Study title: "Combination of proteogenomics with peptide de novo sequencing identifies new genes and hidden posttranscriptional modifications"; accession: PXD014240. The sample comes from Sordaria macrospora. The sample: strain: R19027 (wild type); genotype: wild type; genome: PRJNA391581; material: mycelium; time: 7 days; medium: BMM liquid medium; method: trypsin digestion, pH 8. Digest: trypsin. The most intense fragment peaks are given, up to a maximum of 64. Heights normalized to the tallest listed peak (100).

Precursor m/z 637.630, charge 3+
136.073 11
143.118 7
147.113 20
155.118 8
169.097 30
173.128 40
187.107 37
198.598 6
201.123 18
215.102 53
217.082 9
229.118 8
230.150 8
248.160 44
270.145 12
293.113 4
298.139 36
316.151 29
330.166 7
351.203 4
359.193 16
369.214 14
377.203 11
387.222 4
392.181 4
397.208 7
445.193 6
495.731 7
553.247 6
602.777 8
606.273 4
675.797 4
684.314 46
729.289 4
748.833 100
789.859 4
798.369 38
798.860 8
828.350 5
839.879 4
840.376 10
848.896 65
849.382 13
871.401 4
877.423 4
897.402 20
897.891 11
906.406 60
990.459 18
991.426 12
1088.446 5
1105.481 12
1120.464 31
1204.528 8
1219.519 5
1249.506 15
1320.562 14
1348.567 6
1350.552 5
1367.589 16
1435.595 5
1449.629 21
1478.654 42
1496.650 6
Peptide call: VDTVEYVDRNNNDETK, 99%
Theoretical neutral mass: 1909.8654 Da
Bond coverage: 12 of 15
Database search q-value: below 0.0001
Source protein: FAD dependent oxidoreductase domain-containing protein (SMACR_06593, A0A8S8ZTL9)
Location: 256-271
Protein's organism: Sordaria macrospora
Neutral mass: 1909.868 Da
Stretches of unproven order: R9-N11, N12-D13
Fragment annotation:
Y immonium	136.073
y1	147.113
int TV-CO	173.128
a2	187.107
int TV	201.123
b2	215.102
int DT	217.082
int VE	229.118
y2-H2O	230.150
y2	248.160
int EY	293.113
b3-H2O	298.139
b3	316.151
int TVE	330.166
y3-H2O	359.193
y3	377.203
int VEY	392.181
b4-H2O	397.208
int DTVE	445.193
y8^2	495.731
y9^2	553.247
y10^2	602.777
y5	606.273
y11-NH3^2	675.797
y11^2	684.314
y12^2	748.833
y13-NH3^2	789.859
y13^2	798.369
y14-H2O^2	839.879
y14-NH3^2	840.376
y14^2	848.896
y15-H2O^2	897.402
y15-NH3^2	897.891
y15^2	906.406
y8	990.459
y9	1105.481
y12-H2O	1478.654
y12	1496.650